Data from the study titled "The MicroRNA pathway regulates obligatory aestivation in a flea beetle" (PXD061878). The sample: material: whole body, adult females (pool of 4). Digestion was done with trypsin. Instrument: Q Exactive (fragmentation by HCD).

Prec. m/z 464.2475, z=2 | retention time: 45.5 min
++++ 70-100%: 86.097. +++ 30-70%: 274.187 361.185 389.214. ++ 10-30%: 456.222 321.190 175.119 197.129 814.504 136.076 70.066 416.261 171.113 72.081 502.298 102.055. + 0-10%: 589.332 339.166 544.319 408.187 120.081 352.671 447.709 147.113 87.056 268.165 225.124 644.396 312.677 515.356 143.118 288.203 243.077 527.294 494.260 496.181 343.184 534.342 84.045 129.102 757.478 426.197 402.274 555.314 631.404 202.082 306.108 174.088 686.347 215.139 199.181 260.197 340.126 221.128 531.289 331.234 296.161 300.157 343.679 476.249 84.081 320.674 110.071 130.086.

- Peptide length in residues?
  Length: 8 residues.

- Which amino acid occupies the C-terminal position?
  Arginine [R].

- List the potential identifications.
  [-17.0265]-QLNSIDVR
Conf.: almost certain
Lower-ranked matches: nothing close

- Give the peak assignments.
  imm(V) at 72.081, a1 at 84.045, imm(L/I) at 86.097, imm(N) at 87.056, NS-CO internal at 174.088, y1 at 175.119, a2 at 197.129, NS internal at 202.082, b2 at 225.124, y2 at 274.187, b3 at 339.166, y6-H2O²⁺ at 343.184, y6-NH3²⁺ at 343.679, y3 at 389.214, b4-H2O at 408.187, b4 at 426.197, y4 at 502.298, y5 at 589.332, y6-NH3 at 686.347

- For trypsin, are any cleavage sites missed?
  Count: 0.

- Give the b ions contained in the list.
  b2, b3 and b4.